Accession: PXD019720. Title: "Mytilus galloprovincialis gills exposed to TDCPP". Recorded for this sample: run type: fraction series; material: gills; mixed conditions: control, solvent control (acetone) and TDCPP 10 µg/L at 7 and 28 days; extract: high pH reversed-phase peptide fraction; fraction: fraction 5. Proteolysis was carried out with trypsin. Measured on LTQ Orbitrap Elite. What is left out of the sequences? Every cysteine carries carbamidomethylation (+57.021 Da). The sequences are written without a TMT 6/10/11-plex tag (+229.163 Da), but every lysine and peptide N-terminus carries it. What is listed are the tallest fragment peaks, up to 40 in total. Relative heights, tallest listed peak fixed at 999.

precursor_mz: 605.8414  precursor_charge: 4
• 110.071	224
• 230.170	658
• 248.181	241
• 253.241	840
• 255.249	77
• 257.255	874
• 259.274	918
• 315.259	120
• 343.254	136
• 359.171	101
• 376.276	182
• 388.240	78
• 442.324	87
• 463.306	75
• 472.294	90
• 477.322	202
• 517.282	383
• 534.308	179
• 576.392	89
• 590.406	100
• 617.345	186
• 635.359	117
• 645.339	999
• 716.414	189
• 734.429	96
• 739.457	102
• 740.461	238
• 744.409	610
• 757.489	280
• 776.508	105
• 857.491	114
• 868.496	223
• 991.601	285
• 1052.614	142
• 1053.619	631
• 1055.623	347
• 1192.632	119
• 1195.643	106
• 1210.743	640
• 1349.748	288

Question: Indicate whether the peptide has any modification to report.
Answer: No, nothing to report.

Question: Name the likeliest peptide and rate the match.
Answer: GTEQVIVDPFNPHPQKR (0.99)

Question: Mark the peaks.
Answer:
- b4, 645.34
- cleaved tag, 230.17
- b5, 744.41
- b3, 517.28
- y6, 991.60
- y4, 757.49
- y4-NH3, 740.46
- imm(H), 110.07
- a5, 716.41
- a4, 617.35
- y14+++, 635.36
- b6, 857.49
- int PFN, 359.17
- b2, 388.24

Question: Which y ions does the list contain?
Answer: y4, y6 and y14.

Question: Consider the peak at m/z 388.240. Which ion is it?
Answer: m/z 388.240 represents b2, namely the first 2 residues (GT), charge 1+.

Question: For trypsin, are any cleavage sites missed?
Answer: The count is 1, after K16.